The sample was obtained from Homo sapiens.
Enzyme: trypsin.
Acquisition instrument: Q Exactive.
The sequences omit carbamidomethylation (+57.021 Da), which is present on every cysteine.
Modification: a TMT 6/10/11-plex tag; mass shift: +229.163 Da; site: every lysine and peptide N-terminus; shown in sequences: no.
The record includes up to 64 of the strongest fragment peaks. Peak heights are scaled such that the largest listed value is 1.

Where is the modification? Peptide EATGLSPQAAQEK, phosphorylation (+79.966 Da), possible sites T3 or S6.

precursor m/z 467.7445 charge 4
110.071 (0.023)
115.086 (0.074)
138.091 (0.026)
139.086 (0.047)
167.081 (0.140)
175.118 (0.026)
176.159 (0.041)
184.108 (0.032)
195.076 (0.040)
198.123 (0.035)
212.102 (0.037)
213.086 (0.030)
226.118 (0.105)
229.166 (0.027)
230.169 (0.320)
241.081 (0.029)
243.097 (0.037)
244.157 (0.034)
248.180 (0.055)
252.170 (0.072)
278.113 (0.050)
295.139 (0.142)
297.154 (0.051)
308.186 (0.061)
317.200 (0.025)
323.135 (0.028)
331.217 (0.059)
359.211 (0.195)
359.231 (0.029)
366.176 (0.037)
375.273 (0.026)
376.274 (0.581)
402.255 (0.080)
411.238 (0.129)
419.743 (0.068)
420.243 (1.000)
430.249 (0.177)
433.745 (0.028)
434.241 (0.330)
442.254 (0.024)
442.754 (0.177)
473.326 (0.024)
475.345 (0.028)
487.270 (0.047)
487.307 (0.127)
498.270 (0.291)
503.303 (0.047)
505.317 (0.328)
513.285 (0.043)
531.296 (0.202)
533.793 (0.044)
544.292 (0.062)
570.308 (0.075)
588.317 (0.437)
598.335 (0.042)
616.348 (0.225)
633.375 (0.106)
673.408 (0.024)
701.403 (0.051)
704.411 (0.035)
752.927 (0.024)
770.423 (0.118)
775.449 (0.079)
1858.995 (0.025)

The modification is located at S6, i.e. EATGLS(+79.97)PQAAQEK. The modification must be on S6, not on T3, to fit b3 at 531.296, b4 at 588.317 and b5 at 701.403.

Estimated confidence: near certain
Ion assignments:
198.123  int PQ-CO
226.118  int PQ
230.169  whole tag
244.157  y2-H2O(2+)
297.154  int PQA
308.186  y3-H2O(2+)
331.217  a1
359.211  b1
376.274  y1
402.255  a2
430.249  b2
487.307  y2-H2O
503.303  a3
505.317  y2
513.285  b3-H2O
531.296  b3
570.308  b4-H2O
588.317  b4
616.348  y3-NH3
633.375  y3
673.408  a5
701.403  b5
704.411  y4
770.423  b6-H3PO4
775.449  y5